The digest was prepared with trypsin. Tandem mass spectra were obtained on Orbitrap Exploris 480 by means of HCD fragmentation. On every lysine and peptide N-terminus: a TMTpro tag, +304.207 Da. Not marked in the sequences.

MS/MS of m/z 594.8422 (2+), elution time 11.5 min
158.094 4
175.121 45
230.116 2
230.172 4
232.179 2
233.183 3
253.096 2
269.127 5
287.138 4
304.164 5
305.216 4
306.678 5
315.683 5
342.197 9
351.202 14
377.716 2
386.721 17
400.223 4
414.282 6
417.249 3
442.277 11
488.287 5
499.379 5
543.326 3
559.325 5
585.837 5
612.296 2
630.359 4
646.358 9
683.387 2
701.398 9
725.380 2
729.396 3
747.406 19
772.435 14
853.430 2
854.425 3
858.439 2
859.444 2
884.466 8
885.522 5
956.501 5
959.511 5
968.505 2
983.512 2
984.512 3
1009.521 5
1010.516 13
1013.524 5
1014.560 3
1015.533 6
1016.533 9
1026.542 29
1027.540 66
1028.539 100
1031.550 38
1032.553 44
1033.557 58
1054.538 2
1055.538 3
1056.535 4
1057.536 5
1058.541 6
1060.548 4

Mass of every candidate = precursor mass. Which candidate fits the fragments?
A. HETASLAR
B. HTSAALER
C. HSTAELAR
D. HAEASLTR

HTSAALER (B). Counting the matched b and y ions gives 4 for A, 16 for B, 9 for C and 4 for D.

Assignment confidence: 0.99
Ion assignments: 158.09 (y1-17); 175.12 (y1); 230.12 (int. SAA); 287.14 (y2-17); 304.16 (y2); 305.22 (intact tag); 342.20 (b4-18(2+)); 351.20 (b4(2+)); 377.72 (b5-18(2+)); 386.72 (b5(2+)); 400.22 (y3-17); 414.28 (a1); 417.25 (y3); 442.28 (b1); 488.29 (y4); 543.33 (b2); 559.33 (y5); 585.84 (precursor-18(2+)); 630.36 (b3); 646.36 (y6); 683.39 (b4-18); 701.40 (b4); 729.40 (y7-18); 747.41 (y7); 772.44 (b5); 885.52 (b6); 1014.56 (b7)